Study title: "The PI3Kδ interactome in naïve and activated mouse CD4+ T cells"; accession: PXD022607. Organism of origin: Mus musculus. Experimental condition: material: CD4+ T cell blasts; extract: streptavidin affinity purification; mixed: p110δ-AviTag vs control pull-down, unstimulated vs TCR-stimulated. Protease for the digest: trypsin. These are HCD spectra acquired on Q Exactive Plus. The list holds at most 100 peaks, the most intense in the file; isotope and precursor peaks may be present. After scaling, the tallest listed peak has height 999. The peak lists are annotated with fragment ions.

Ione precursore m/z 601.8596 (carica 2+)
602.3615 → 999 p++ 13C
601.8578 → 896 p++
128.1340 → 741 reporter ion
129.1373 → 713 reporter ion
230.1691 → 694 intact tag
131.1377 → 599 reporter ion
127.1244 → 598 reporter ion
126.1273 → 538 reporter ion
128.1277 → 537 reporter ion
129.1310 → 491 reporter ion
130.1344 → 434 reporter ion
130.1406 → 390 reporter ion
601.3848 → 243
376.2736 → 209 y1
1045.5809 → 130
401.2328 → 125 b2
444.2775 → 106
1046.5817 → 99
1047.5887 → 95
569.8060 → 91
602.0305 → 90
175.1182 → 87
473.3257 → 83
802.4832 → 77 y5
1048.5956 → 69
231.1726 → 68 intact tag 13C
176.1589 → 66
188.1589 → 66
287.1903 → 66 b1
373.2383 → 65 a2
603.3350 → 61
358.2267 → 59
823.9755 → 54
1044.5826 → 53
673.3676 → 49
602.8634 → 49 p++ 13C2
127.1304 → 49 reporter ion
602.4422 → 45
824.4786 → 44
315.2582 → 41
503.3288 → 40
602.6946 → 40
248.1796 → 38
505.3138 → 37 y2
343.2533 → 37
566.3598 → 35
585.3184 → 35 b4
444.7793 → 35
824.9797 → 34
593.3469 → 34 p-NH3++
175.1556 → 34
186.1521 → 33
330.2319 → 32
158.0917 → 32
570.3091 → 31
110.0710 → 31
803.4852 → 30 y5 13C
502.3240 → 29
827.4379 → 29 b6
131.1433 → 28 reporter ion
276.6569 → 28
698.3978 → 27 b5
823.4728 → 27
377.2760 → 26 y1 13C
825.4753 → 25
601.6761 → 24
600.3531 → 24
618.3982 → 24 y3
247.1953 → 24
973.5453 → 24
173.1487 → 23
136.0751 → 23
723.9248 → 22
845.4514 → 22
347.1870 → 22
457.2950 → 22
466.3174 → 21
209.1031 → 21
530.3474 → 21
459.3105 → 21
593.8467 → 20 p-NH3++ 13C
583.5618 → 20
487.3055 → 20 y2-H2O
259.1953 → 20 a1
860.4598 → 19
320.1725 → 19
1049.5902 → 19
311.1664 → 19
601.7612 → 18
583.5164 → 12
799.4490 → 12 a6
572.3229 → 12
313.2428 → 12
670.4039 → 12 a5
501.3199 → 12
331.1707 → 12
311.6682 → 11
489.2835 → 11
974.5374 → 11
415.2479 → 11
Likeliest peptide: [TMT6plex]-GNPSLEK[TMT6plex] (0.99)
Molecular formula: C47[13C]8H93N11[15N]2O16 | Calculated mass: 1201.7072 Da | Error: -2.1 ppm | Backbone bonds with an ion: 5 of 6 | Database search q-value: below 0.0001 | From protein: HIRA-interacting protein 3 (Hirip3, Q8BLH7) | Organism: Mus musculus | Measured neutral mass: 1201.705 Da | Residues whose order the peaks leave open: P3-S4